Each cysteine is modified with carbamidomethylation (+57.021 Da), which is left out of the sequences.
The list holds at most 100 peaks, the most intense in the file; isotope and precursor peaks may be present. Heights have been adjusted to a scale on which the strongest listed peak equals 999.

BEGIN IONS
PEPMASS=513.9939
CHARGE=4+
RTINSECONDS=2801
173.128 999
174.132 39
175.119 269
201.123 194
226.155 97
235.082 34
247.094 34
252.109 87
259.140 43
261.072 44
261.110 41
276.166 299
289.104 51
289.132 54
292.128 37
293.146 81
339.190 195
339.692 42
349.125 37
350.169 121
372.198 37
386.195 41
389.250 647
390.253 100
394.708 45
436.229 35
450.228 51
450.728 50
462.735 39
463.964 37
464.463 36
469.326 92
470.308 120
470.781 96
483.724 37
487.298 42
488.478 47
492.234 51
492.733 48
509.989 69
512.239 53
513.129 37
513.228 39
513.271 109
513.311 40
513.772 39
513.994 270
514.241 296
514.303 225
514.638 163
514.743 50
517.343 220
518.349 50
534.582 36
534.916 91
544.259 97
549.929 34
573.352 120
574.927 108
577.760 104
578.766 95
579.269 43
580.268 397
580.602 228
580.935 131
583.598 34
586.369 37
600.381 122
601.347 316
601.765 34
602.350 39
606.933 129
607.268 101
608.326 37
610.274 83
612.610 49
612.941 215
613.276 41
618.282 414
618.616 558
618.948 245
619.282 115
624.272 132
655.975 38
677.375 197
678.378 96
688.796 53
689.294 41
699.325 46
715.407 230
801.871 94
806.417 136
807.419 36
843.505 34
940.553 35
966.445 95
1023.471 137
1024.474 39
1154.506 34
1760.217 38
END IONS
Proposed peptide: SLNHRYQMGCECKITR
Reliability: very strong
Not ruled out: n/a
Formula: C83H137N29O26S3; Monoisotopic mass: 2051.9452 Da; Mass error: +0.6 ppm; Protein match: Metalloproteinase inhibitor 2 (TIMP2, P16035); Position in protein: 143-158; Taxon: Homo sapiens; Observed mass: 2051.946 Da; Residues whose order the peaks leave open: none
Matched peaks: a2 (173.128) | a2 13C (174.132) | y1 (175.119) | b2 (201.123) | internal NH (252.109) | y2-NH3 (259.140) | y2 (276.166) | internal CK (289.132) | internal YQ (292.128) | y5^2+ (339.190) | y5^2+ 13C (339.692) | b6^2+ (386.195) | y3 (389.250) | y3 13C (390.253) | y6-H2O^2+ (394.708) | b7^2+ (450.228) | b7^2+ 13C (450.728) | y14^4+ (463.964) | y7^2+ (483.724) | y15^4+ (492.234) | y8^2+ (512.239) | p^4+ (513.994) | p^4+ 13C (514.241) | y4 (517.343) | y4 13C (518.349) | y12^3+ (534.582) | b9^2+ (544.259) | y9^2+ (577.760) | internal RYQM (579.269) | y13^3+ (580.268) | y13^3+ 13C (580.602) | y13^3+ 13C2 (580.935) | b5 (608.326) | y14^3+ (618.282) | y14^3+ 13C (618.616) | y14^3+ 13C2 (618.948) | y14^3+ 13C3 (619.282) | b10^2+ (624.272) | y15^3+ (655.975) | y5 (677.375) | y5 13C (678.378) | b11^2+ (688.796) | b11^2+ 13C (689.294) | y6 (806.417) | y6 13C (807.419) | y7 (966.445) | y8 (1023.471) | y8 13C (1024.474) | y9 (1154.506)

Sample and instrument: The sample under study is from Homo sapiens. Sample conditions: strain: MDA-MB-231; material: conditioned medium (secretome); method: SILAC, Q Exactive. Digestion of the proteins employed trypsin. How were the ions fragmented? By HCD.